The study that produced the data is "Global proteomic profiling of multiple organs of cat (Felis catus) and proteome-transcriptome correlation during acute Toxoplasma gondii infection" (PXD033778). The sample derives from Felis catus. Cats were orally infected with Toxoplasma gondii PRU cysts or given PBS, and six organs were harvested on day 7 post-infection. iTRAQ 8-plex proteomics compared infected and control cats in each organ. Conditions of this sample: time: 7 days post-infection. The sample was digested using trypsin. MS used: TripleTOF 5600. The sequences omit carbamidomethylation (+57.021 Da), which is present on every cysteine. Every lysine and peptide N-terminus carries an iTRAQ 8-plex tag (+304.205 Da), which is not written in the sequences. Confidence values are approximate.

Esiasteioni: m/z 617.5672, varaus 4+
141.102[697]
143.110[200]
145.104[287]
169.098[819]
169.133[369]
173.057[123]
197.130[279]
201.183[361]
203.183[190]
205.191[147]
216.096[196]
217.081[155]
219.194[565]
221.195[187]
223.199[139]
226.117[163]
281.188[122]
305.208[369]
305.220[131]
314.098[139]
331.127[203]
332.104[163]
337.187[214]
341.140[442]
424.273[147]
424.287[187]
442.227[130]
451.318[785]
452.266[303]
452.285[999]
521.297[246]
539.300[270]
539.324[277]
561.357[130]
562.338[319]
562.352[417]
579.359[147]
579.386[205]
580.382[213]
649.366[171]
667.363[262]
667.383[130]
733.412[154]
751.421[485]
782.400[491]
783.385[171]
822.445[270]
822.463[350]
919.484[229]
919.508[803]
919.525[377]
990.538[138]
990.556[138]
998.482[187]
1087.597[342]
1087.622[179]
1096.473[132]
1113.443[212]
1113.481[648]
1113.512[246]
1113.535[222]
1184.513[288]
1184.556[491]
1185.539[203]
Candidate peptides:
#1 FSQDTDDAPVPAPAGDQK 0.99
Mods: only the fixed ones; Molecular formula: C93[13C]14H167N27[15N]2O37; Calculated monoisotopic mass: 2466.2488 Da; Matched intensity: 41%; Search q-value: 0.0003; Neutral mass: 2466.240 Da
Fragment ions:
- internal PAG, 226.117
- internal SQD, 331.127
- internal PAPA, 337.187
- a1+, 424.287
- y1+, 451.318
- b1+, 452.285
- b2-H2O+, 521.297
- y2-NH3+, 562.352
- y2+, 579.386
- b3-H2O+, 649.366
- b3+, 667.363
- y4-H2O+, 733.412
- y4+, 751.421
- b4+, 782.400
- y5+, 822.463
- y6+, 919.508
- y7+, 990.556
- b6+, 998.482
- y8+, 1087.597
- b7-NH3+, 1096.473
- b7+, 1113.512
- b8+, 1184.556